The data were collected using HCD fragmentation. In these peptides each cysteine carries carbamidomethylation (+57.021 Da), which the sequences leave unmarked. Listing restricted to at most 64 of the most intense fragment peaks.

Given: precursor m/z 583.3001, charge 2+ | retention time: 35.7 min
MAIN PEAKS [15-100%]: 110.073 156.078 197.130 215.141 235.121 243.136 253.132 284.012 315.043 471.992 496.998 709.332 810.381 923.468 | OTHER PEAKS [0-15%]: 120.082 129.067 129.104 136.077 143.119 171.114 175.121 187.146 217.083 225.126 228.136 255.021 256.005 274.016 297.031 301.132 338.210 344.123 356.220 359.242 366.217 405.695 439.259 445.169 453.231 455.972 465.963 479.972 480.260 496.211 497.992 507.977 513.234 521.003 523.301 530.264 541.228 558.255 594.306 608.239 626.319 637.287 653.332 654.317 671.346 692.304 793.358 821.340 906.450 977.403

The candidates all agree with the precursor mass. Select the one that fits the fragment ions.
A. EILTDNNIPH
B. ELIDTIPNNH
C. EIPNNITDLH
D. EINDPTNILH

Option A. Matched ions (b and y): 11 for A, 7 for B, 3 for C and 3 for D.

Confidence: 99%
Annotation:
m/z 253.13: y(2)
m/z 215.14: a(2)
m/z 235.12: y(2)-H2O
m/z 243.14: b(2)
m/z 810.38: y(7)
m/z 709.33: y(6)
m/z 923.47: y(8)
m/z 110.07: H immonium
m/z 156.08: y(1)
m/z 594.31: y(5)
m/z 225.13: b(2)-H2O
m/z 445.17: internal TDNN
m/z 338.21: b(3)-H2O
m/z 439.26: b(4)-H2O
m/z 366.22: y(3)
m/z 793.36: y(7)-NH3
m/z 405.70: y(7)++
m/z 344.12: internal DNN
m/z 692.30: y(6)-NH3
m/z 453.23: y(8)-H2O++
m/z 480.26: y(4)
m/z 228.14: internal NI
m/z 356.22: b(3)
m/z 217.08: internal TD